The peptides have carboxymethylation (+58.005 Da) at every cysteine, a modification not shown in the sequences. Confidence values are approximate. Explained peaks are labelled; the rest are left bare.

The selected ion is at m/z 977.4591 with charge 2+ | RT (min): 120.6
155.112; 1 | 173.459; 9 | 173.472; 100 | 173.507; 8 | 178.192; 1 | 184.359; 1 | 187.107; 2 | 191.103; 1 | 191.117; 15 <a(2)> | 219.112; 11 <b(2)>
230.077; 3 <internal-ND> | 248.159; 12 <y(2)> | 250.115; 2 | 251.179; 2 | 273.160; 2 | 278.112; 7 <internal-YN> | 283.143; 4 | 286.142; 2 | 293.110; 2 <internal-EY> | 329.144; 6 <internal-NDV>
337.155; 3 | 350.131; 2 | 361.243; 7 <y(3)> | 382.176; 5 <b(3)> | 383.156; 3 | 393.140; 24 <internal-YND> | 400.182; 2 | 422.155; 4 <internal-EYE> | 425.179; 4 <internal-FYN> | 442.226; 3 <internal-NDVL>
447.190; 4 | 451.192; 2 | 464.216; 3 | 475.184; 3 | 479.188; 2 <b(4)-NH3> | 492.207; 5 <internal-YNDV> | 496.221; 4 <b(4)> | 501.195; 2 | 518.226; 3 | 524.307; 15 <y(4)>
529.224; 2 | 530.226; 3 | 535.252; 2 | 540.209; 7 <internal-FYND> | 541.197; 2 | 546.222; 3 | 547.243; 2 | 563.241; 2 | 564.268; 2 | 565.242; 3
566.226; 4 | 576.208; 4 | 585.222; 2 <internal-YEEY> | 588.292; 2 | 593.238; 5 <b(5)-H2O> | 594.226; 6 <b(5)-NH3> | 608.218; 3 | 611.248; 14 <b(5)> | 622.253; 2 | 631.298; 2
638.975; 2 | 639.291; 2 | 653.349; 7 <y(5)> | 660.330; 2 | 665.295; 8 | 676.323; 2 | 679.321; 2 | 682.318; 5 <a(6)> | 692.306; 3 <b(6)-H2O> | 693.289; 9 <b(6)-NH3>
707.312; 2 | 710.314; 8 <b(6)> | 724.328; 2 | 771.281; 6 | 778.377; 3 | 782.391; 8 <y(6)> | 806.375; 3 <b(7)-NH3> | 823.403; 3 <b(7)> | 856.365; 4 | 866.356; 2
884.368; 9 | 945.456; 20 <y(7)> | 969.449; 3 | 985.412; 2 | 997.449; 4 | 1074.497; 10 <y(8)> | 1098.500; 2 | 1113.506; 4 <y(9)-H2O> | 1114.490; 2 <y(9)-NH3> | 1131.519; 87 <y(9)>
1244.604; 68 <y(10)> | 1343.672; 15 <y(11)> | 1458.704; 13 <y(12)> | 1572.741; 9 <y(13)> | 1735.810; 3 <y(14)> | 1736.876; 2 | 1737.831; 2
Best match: AFYNDVLGEYEEYITK, probability 99%
Modifications: none
Bonds covered: 13 of 15
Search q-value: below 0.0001
Order not shown by the fragments: A1-F2, T15-K16

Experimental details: The sample was sourced from Sus scrofa. Conditions of this sample: material: vocal fold; treatment: native (not decellularized). Digestion enzyme: trypsin. Data were collected on Orbitrap Fusion.